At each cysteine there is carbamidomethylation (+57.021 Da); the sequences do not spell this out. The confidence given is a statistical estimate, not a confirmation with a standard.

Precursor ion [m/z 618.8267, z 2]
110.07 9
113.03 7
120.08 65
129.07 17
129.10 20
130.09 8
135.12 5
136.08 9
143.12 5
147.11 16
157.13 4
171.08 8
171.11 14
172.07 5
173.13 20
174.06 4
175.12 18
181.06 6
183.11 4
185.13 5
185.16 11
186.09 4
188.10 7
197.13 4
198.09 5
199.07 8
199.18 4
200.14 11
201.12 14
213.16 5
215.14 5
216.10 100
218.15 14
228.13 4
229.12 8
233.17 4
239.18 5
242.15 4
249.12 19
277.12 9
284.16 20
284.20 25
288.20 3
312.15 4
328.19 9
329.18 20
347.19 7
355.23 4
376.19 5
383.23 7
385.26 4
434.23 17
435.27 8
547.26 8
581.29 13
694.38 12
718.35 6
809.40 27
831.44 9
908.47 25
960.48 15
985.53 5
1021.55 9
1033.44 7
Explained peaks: 147.11 [y1], 218.15 [y2], 347.19 [y3], 434.23 [y4], 581.29 [y5], 694.38 [y6], 809.40 [y7], 908.47 [y8], 1021.55 [y9], 216.10 [b2], 329.18 [b3], 129.10 [y1-H2O], 130.09 [y1-NH3], 200.14 [y2-H2O], 201.12 [y2-NH3], 198.09 [b2-H2O], 199.07 [b2-NH3], 312.15 [b3-NH3], 188.10 [a2], 185.16 [int. IV-CO], 213.16 [int. IV], 228.13 [int. NI], 229.12 [int. DL], 328.19 [int. IVD], 376.19 [int. DLF], 120.08 [immonium F]
Peptide candidates: {"TNIVDLFSEAK": 0.99}
PTMs: none | Molecular formula: C55H89N13O19 | Calculated mass: 1235.6398 Da | Bonds covered: 9 of 10 | Protein match: tRNA-dihydrouridine(20a/20b) synthase [NAD(P)+] (LOC118282216, A0A9R0DLG5) | Protein positions: 5-15 | Neutral mass: 1235.639 Da | Order taken from the database: T1-N2

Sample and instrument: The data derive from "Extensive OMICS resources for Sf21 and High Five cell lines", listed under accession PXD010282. Organisms in this study: Spodoptera frugiperda and Trichoplusia ni. Recorded for this sample: strain: Sf21; material: cells; extract: tryptic peptides, high pH reversed-phase prefractionated; method: MaxQuant Andromeda peak list, HCD FTMS. Proteins were cut into peptides with trypsin. Fragments with a clear isotope pattern were recalculated as singly charged ions.